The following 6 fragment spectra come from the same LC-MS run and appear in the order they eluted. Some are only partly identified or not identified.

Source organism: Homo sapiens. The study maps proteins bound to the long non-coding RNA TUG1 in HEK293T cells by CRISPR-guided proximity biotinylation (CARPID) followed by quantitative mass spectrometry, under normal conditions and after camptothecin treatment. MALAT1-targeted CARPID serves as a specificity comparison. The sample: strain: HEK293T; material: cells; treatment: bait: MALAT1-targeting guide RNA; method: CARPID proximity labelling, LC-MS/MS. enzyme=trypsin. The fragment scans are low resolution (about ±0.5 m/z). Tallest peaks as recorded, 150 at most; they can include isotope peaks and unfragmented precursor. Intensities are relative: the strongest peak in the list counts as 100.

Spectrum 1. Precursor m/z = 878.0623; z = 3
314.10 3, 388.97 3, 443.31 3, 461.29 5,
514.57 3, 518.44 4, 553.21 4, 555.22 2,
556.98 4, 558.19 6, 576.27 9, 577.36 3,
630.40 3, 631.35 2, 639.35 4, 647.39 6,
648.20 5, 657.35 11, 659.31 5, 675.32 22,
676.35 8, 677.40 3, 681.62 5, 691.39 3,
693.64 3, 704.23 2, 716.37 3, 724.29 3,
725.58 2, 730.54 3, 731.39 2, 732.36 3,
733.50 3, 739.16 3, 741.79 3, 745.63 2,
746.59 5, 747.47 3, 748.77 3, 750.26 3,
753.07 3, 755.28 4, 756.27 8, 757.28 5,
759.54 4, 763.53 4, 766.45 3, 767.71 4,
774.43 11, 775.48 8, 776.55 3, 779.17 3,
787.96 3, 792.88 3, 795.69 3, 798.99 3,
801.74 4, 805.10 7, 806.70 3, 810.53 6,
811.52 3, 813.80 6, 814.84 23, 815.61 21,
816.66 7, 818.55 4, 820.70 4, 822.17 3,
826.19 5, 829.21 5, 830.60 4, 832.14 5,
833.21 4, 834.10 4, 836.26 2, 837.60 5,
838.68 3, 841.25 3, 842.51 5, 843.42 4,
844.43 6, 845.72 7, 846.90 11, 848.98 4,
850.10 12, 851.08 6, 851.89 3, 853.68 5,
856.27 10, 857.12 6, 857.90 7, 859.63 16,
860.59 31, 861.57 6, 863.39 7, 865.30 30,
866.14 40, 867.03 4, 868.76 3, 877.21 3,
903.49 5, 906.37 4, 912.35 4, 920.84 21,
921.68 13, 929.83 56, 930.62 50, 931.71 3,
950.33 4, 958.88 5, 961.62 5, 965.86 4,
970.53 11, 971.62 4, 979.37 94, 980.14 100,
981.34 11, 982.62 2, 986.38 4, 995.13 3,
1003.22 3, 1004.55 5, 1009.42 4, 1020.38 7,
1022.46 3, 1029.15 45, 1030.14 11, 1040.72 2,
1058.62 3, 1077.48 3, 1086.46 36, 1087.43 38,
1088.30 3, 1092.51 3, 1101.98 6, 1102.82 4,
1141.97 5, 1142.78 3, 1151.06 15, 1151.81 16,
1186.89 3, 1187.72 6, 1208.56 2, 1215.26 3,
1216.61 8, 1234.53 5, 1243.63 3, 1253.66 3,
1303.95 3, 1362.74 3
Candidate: DSEEDVVETPAVSHDEHTHQ(deam)EIK (prob. 85%)
Modifications: deamidation on Q20; Molecular formula: C109H166N30O46; Calculated monoisotopic mass: 2631.1572 Da; Protein: Lipoamide acyltransferase component of branched-chain alpha-keto acid dehydrogenase complex, mitochondrial (DBT, P11182); Precursor neutral mass: 2631.165 Da; Residues whose order the peaks leave open: D1-E3, P10-D15, E16-K23
Assignments: 576.27 [b5], 577.36 [b5 isotope], 657.35 [b6-H2O], 675.32 [b6], 676.35 [b6 isotope], 774.43 [b7], 814.84 [y14++], 865.30 [y15++], 920.84 [y16-H2O++], 929.83 [y16++], 970.53 [y17-H2O++], 979.37 [y17++], 1022.46 [y8], 1029.15 [y18++], 1086.46 [y19++], 1151.06 [y20++]

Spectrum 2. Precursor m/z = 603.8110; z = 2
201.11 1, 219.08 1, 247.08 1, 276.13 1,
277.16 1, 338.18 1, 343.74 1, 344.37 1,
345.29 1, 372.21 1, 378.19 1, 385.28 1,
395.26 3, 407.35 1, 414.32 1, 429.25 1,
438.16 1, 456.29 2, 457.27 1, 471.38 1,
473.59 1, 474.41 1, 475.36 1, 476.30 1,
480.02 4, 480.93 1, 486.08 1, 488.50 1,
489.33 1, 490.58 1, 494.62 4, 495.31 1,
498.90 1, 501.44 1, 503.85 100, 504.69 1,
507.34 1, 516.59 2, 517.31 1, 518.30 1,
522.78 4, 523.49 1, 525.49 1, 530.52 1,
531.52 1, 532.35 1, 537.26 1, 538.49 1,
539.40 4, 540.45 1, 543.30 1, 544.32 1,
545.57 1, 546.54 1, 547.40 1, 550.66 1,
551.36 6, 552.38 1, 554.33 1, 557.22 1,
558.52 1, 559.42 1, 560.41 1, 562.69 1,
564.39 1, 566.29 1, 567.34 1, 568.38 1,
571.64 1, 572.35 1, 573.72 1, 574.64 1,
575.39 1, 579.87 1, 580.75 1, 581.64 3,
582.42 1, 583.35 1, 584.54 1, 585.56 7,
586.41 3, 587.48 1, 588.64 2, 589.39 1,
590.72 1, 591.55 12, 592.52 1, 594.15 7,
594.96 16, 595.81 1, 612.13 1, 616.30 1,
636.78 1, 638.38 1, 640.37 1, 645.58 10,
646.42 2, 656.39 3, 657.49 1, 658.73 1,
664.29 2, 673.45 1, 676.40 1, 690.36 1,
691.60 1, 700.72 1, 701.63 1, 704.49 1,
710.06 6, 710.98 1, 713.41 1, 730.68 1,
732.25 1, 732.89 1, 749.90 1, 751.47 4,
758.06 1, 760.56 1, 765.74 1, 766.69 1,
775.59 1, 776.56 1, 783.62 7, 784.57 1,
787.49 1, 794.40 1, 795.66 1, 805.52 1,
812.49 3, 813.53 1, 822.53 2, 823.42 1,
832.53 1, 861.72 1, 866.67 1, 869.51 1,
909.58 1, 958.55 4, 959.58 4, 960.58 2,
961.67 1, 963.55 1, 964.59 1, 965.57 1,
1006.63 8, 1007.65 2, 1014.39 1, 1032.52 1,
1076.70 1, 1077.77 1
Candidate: AQ(deam)PSASLGVGYR (prob. 98%)
Modifications: deamidation on Q2; Molecular formula: C52H83N15O18; Calculated monoisotopic mass: 1205.6041 Da; Protein: RNA-binding protein 14 (RBM14, Q96PK6); Precursor neutral mass: 1205.607 Da; Residues whose order the peaks leave open: A1-Q2, P3-A5, S6-L7, G8-V9, G10-R12
Assignments: 395.26 [y3], 503.85 [y10++], 551.36 [y5], 552.38 [y5 isotope], 594.96 [precursor-H2O++], 656.39 [b7], 657.49 [b7 isotope], 751.47 [y7], 812.49 [b9], 813.53 [b9 isotope], 1006.63 [y10], 1007.65 [y10 isotope]

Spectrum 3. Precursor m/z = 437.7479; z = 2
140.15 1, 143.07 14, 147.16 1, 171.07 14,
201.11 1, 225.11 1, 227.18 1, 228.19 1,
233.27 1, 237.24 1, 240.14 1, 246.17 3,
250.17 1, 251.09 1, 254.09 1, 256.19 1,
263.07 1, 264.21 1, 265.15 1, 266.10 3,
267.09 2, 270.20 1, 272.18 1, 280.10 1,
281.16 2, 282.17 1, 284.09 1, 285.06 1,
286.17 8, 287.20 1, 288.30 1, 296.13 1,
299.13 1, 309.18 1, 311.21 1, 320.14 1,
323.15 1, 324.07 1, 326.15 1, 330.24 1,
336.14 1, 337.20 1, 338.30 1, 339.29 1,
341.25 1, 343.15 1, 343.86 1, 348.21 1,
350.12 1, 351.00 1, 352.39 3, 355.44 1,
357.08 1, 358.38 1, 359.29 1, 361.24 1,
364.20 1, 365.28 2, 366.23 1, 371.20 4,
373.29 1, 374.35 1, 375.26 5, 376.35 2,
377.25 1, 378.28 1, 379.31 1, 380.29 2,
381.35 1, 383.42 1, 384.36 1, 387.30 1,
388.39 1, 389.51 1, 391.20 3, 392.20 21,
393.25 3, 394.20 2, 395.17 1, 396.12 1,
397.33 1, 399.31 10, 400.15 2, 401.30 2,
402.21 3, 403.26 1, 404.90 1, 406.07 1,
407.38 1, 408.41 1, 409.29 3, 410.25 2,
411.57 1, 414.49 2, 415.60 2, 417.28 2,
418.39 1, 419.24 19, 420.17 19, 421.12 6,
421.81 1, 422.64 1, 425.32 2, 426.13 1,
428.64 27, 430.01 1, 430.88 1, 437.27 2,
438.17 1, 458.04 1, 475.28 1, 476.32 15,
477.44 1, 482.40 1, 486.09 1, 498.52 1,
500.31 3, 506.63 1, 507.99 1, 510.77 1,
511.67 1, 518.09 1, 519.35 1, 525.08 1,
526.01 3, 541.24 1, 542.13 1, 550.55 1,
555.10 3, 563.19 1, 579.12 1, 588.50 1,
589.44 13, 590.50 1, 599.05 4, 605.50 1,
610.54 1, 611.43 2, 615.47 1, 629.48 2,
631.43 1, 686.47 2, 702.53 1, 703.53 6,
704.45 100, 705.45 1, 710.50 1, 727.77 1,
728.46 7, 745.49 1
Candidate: GIDLTQ(deam)VK (prob. 99%)
Modifications: deamidation on Q6; Molecular formula: C38H67N9O14; Calculated monoisotopic mass: 873.4807 Da; Protein: Dihydrolipoyllysine-residue acetyltransferase component of pyruvate dehydrogenase complex, mitochondrial (DLAT, P10515); Precursor neutral mass: 873.481 Da; Residues whose order the peaks leave open: none
Assignments: 143.07 [a2], 171.07 [b2], 246.17 [y2], 286.17 [b3], 375.26 [y3], 399.31 [b4], 400.15 [b4 isotope], 409.29 [y7++], 428.64 [precursor-H2O++], 476.32 [y4], 477.44 [y4 isotope], 500.31 [b5], 589.44 [y5], 590.50 [y5 isotope], 686.47 [y6-H2O], 704.45 [y6], 705.45 [y6 isotope], 728.46 [b7]

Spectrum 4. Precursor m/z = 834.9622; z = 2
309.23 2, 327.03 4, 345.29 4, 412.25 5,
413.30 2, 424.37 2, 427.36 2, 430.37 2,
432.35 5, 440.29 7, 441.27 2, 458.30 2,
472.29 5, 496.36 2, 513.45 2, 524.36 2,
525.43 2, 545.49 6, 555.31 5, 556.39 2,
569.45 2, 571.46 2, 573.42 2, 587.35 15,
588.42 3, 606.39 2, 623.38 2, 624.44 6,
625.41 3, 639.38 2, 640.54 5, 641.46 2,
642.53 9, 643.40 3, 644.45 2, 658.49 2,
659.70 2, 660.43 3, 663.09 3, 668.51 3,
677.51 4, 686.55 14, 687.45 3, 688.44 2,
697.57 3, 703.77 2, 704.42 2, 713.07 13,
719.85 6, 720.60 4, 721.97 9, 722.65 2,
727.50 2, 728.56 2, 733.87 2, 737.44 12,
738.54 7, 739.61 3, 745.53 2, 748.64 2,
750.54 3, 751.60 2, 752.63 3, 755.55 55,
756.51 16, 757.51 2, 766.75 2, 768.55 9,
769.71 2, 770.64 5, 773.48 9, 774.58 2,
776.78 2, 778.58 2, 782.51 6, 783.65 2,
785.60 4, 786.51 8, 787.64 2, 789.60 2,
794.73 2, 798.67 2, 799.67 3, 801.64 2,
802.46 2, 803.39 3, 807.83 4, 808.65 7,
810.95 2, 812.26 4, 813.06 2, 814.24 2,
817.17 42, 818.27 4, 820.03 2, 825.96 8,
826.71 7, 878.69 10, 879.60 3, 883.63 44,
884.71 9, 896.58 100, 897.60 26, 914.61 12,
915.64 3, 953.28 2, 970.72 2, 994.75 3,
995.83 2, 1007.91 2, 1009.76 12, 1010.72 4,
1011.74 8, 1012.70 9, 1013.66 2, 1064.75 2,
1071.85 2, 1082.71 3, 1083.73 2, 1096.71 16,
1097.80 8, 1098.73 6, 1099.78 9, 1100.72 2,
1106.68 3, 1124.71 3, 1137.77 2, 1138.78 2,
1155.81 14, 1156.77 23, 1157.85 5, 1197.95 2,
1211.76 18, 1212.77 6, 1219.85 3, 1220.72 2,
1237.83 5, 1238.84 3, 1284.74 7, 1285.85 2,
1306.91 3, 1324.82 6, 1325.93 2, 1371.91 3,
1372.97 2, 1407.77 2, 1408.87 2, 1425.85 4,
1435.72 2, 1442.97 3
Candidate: LLASQGSQ(deam)GAPLLSTPK (prob. 75%); else LLASQ(deam)GSQGAPLLSTPK (prob. 25%)
Protein: Kinesin-like protein KIF22 (KIF22, Q14807); Precursor neutral mass: 1667.910 Da
Assignments for the leading candidate: 345.29 [y3], 432.35 [y4], 496.36 [b5-NH3], 513.45 [b5], 545.49 [y5], 686.55 [y14++], 713.07 [y15-H2O++], 721.97 [y15++], 755.55 [y7], 756.51 [y7 isotope], 768.55 [b8-H2O], 769.71 [b8-H2O isotope], 786.51 [b8], 787.64 [b8 isotope], 808.65 [y8-H2O], 825.96 [precursor-H2O++], 883.63 [y9], 884.71 [y9 isotope], 896.58 [b10-H2O], 914.61 [b10], 915.64 [b10 isotope], 1011.74 [b11], 1012.70 [y10], 1013.66 [y10 isotope], 1082.71 [y11-NH3], 1083.73 [y11-NH3 isotope], 1096.71 [a12], 1099.78 [y11], 1100.72 [y11 isotope], 1106.68 [b12-H2O], 1124.71 [b12], 1138.78 [y12-H2O], 1156.77 [y12], 1157.85 [y12 isotope], 1219.85 [b13-H2O], 1237.83 [b13], 1238.84 [b13 isotope], 1284.74 [y13], 1285.85 [y13 isotope], 1306.91 [b14-H2O], 1324.82 [b14], 1325.93 [b14 isotope], 1371.91 [y14], 1372.97 [y14 isotope]

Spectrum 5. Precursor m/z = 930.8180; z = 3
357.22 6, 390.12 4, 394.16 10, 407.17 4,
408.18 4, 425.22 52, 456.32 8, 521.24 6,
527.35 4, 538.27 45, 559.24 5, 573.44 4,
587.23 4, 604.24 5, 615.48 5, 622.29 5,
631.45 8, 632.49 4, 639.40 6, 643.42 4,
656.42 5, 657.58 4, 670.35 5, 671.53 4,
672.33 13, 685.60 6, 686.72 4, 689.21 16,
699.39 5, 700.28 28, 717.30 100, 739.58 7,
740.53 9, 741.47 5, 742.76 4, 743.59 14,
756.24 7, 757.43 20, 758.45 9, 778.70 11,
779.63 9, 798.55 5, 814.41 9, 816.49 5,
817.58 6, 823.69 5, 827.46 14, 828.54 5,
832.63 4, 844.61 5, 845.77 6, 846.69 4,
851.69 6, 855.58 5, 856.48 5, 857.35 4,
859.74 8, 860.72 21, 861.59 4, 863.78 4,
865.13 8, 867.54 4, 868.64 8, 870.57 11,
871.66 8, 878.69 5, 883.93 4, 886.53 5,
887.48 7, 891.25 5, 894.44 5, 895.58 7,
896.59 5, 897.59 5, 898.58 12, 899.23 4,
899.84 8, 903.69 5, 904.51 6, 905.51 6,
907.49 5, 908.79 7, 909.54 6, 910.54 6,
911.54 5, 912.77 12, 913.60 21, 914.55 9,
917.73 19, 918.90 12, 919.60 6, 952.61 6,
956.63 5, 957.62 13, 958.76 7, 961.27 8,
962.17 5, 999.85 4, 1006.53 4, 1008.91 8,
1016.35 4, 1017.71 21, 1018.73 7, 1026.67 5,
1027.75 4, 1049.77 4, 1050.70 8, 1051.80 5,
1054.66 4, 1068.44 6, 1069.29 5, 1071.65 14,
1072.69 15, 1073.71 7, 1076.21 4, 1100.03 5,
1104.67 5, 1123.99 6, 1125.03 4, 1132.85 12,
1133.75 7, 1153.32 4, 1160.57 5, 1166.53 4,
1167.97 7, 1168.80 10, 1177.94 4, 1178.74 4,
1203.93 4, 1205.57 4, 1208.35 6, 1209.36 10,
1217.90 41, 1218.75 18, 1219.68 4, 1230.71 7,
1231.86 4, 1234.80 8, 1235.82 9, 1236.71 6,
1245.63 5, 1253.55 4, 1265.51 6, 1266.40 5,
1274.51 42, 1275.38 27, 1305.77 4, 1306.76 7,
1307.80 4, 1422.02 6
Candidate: IQFHN(deam)VKPEYLDAYNSLTEAVLPK (prob. 45%); else IQ(deam)FHNVKPEYLDAYNSLTEAVLPK (prob. 20%); else IQFHNVKPEYLDAYN(deam)SLTEAVLPK (prob. 20%)
Protein: Protein NipSnap homolog 1 (NIPSNAP1, Q9BPW8); Precursor neutral mass: 2789.432 Da
Assignments for the leading candidate: 357.22 [y3], 456.32 [y4], 527.35 [y5], 656.42 [y6], 717.30 [y19+++], 740.53 [b6 or y7-NH3], 743.59 [b12++], 757.43 [y7], 758.45 [y7 isotope], 860.72 [b14++], 868.64 [b7], 870.57 [y8], 913.60 [y16++], 917.73 [b15++], 957.62 [y9], 958.76 [y9 isotope], 961.27 [b16++], 1017.71 [b17++], 1071.65 [y10], 1132.85 [b19++], 1217.90 [b21++], 1234.80 [y11], 1274.51 [b22++], 1305.77 [y12]

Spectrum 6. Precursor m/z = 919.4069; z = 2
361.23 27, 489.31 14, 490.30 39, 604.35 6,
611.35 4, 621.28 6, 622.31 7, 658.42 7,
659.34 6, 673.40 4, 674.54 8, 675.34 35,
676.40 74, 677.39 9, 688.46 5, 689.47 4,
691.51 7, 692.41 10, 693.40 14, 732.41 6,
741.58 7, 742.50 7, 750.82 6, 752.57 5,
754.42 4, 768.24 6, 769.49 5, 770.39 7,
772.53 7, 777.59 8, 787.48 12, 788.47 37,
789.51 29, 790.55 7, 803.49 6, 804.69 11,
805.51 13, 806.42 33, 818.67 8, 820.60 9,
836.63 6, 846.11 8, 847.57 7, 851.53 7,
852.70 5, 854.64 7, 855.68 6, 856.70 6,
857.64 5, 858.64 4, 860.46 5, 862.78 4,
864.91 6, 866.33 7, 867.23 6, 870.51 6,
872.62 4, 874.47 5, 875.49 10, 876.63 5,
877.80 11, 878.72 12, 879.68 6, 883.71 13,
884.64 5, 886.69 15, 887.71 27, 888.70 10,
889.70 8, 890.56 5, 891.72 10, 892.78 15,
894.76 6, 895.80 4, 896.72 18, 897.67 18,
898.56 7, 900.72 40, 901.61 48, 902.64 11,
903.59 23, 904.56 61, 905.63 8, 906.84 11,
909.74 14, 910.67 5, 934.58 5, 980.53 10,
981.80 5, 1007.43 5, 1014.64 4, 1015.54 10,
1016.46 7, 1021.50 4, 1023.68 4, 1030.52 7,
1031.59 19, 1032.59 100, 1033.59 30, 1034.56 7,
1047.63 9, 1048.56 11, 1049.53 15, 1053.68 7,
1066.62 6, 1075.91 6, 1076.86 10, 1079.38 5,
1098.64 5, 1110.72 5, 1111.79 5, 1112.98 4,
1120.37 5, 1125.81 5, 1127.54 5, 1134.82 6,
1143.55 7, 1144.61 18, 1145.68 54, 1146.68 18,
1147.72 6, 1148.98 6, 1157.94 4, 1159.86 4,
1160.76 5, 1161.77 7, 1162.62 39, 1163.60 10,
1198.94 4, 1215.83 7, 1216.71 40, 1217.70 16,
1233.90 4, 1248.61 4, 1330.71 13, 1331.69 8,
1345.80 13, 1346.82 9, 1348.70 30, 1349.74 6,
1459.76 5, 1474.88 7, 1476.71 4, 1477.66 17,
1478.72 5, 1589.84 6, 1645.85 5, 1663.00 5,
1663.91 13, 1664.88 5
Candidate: M(ox)TDQ(deam)EAIQDLWQ(deam)WR (prob. 90%); else M(ox)TDQEAIQ(deam)DLWQ(deam)WR (prob. 10%)
Modifications: oxidation on M1, deamidation on Q4 and deamidation on Q12; Molecular formula: C80H116N20O28S; Calculated monoisotopic mass: 1836.7989 Da; Protein: Nucleophosmin (NPM1, P06748); Precursor neutral mass: 1836.799 Da; Residues whose order the peaks leave open: M1-T2
Assignments for the leading candidate: 361.23 [y2], 490.30 [y3], 604.35 [b5-H2O], 622.31 [b5], 658.42 [y4-H2O], 675.34 [b6-H2O], 676.40 [y4], 677.39 [y4 isotope], 693.40 [b6], 772.53 [y5-NH3], 788.47 [b7-H2O], 789.51 [y5], 790.55 [y5 isotope], 806.42 [b7], 904.56 [y6], 905.63 [y6 isotope], 934.58 [b8], 1014.64 [y7-H2O], 1015.54 [y7-NH3], 1016.46 [y7-NH3 isotope], 1021.50 [a9], 1031.59 [b9-H2O], 1032.59 [y7], 1033.59 [y7 isotope], 1049.53 [b9], 1144.61 [b10-H2O], 1145.68 [y8], 1146.68 [y8 isotope], 1162.62 [b10], 1163.60 [b10 isotope], 1216.71 [y9], 1217.70 [y9 isotope], 1330.71 [b11-H2O], 1345.80 [y10], 1346.82 [y10 isotope], 1348.70 [b11], 1349.74 [b11 isotope], 1459.76 [b12-H2O], 1474.88 [y11], 1477.66 [b12], 1478.72 [b12 isotope], 1589.84 [y12], 1645.85 [b13-H2O], 1663.91 [b13], 1664.88 [b13 isotope]